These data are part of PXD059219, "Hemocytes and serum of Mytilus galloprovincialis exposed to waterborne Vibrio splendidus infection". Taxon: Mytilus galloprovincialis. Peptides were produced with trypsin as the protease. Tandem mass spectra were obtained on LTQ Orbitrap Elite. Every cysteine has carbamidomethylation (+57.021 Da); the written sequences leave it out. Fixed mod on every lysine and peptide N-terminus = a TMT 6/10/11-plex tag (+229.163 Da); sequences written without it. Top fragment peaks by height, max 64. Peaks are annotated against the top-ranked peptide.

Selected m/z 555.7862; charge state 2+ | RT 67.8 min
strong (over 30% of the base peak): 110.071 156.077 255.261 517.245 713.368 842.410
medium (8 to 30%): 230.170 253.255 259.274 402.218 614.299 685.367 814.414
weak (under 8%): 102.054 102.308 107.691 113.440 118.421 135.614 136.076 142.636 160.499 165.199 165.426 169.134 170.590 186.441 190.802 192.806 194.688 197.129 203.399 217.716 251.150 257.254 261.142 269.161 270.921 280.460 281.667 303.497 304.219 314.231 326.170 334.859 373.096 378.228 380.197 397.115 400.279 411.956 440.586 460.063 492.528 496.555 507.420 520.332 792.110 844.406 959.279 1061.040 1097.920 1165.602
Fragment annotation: y1 at 156.077, y2 at 269.161, b2 at 402.218, b3 at 517.245, b4 at 614.299, b5 at 713.368, b6 at 842.410, y2-H2O at 251.150, y3-H2O at 380.197, a6 at 814.414, internal PV-CO at 169.134, internal PV at 197.129, internal PVE at 326.170, E immonium at 102.054, H immonium at 110.071, cleaved tag at 230.170
Sequence: GDDPVEIH (secure)
Formula: C45[13C]4H76N11[15N]O17; Calculated monoisotopic mass: 1109.5556 Da; Precursor error: +2.0 ppm; Share of listed intensity explained: 63%; Bond coverage: 6 of 7